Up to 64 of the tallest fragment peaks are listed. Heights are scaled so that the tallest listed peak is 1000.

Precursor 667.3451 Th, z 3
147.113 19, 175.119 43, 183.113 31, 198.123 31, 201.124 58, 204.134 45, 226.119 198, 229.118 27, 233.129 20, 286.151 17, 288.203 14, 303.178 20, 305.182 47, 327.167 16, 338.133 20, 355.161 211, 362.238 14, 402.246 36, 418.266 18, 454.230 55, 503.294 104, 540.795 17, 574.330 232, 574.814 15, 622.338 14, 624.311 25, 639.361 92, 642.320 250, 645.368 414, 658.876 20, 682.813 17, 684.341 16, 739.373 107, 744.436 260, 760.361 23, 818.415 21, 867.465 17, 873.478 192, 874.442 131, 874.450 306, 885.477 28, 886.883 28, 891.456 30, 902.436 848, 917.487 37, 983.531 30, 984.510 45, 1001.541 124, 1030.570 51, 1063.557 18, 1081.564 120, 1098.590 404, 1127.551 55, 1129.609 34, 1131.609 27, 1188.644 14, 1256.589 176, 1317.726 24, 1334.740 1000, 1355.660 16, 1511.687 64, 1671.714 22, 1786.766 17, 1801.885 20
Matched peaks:
175.119  y1
183.113  internal-TV-H2O
198.123  internal-PQ-CO
201.124  internal-TV
226.119  internal-PQ
229.118  internal-EV
286.151  y2-NH3
303.178  y2
355.161  internal-PQE
402.246  y3
454.230  internal-PQEV
503.294  y4
540.795  y10-H2O 2+
574.330  y5
624.311  b6-H2O
642.320  b6
645.368  y6
739.373  b7
744.436  y7
873.478  y8
874.442  a8
902.436  b8
983.531  y9-H2O
984.510  y9-NH3
1001.541  y9
1081.564  y10-NH3
1098.590  y10
1127.551  b10
1256.589  b11
1355.660  b12
1801.885  y16
Assignment: VVDRGDPYPQEVAATVQR (prob. 0.99)
Modifications: none; Chemical formula: C86H138N26O29; Calculated mass: 1999.0123 Da; Intensity explained: 67%; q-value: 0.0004; Taxon: Nematostella vectensis

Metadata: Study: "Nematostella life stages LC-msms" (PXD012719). Species: Nematostella vectensis. The digest was prepared with trypsin. What were the spectra measured on? Q Exactive. These are deconvoluted peaks, so an ion of higher charge, the precursor included, can appear at its 1+ m/z.